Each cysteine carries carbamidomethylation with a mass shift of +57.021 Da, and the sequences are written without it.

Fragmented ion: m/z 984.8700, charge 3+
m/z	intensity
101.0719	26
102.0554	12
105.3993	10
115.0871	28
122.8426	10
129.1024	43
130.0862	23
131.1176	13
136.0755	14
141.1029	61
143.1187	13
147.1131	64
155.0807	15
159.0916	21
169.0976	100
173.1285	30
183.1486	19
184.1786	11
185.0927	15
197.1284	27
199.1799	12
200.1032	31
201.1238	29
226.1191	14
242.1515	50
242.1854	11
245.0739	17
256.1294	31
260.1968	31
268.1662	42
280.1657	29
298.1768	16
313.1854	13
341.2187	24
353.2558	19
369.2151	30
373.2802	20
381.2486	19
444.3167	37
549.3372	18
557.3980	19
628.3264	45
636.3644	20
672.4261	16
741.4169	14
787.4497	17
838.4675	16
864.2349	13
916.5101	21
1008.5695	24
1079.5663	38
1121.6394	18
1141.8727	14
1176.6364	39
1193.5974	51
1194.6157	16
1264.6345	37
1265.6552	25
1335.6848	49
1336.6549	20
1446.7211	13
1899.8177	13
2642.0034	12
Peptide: LSPAPLGIKEEAGLIQAANYEDDIALLK, near certain, 99%
Formula: C133H218N32O43 | Precursor mass error: +0.9 ppm | Explained intensity: 56% | From protein: 3-hydroxyacyl-CoA dehydrogenase/enoyl-CoA hydratase family protein (H16_A0461, Q0KEG0) | Protein's organism: Cupriavidus necator | Observed mass: 2951.588 Da | Stretches of unproven order: L1-S2, P5-G7, I8-Q16
Peaks accounted for:
imm. Q	101.0719
imm. E	102.0554
y1-H2O	129.1024
y1-NH3	130.0862
imm. Y	136.0755
y1	147.1131
a2	173.1285
b2	201.1238
internal-AGL	242.1515
y2-H2O	242.1854
internal-SPA	256.1294
y2	260.1968
internal-PLG	268.1662
b3-H2O	280.1657
b3	298.1768
internal-IQA	313.1854
a4	341.2187
b4	369.2151
y3	373.2802
internal-PLGI	381.2486
y4	444.3167
internal-PAPLGI	549.3372
y5	557.3980
b7	636.3644
y6	672.4261
y7	787.4497
y8	916.5101
y9	1079.5663
y10	1193.5974
y11	1264.6345
y12	1335.6848
y13-NH3	1446.7211

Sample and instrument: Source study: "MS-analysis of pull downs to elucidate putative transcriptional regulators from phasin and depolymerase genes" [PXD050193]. Species sampled: Cupriavidus necator H16. Protease for the digest: trypsin. These spectra were measured on Q Exactive HF. Charge deconvolution was applied to those fragments whose charge was readable.